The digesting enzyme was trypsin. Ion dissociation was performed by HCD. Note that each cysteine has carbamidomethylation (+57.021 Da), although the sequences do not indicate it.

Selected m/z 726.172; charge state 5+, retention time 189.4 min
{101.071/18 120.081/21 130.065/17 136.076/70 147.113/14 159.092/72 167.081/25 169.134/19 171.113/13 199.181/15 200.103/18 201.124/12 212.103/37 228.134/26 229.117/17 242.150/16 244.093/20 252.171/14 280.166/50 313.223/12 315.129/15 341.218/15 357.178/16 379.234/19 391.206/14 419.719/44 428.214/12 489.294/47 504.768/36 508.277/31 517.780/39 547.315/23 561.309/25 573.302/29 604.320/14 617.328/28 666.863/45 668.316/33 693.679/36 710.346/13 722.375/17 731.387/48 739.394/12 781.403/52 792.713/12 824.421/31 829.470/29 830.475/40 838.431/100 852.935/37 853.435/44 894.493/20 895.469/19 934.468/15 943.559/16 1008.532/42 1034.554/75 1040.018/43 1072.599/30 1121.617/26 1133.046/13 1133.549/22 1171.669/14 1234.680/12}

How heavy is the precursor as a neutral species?
First m/z − 1.00728, then × 5: 3625.824 Da.

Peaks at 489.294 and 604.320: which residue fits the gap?
A residue mass of 115.027, that of aspartate (D), matches the observed gap of 115.026.

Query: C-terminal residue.
K (lysine).

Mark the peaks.
y(1) +K 147.113, y(3) +WR 489.294, y(4) +D 604.320, y(6) +PH 838.431, y(6)++ 419.719, y(8) +PV 1034.554, y(8)++ 517.780, y(10)++ +AQ 617.328, y(11)++ +V 666.863, y(12)++ +E 731.387, y(13)++ +W 824.421, y(14)++ +G 852.935, y(15)++ +Y 934.468, y(17)++ +PN 1040.018, y(17)+++ 693.679, y(19)++ +DA 1133.046, b(6) 668.316, b(7) +L 781.403, b(7)++ 391.206, b(8) +L 894.493, b(10) +GG 1008.532, b(10)++ 504.768, b(11) +L 1121.617, b(11)++ 561.309, b(14)++ +IQD 739.394, y(9)-NH3++ 573.302, y(12)-H2O++ 722.375, int LG 171.113, int QA 200.103, int EV-CO 201.124, int PN 212.103, int LGG 228.134, int EV 229.117, int IQ 242.150, int QD 244.093, int QDA 315.129, int LLGG 341.218, int IQD 357.178, int IQDA 428.214, imm Q 101.071, imm Y 136.076, imm W 159.092, y(14)++ 13C 853.435, y(19)++ 13C 1133.549

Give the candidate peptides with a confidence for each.
LM[Oxidation]HQAALLGGLIQDAPNYGWEVAQPVPHDWRK
Confidence: very strong, 99%
Not ruled out: none

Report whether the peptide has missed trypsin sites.
Cleavage did not occur after R31; the total is 1.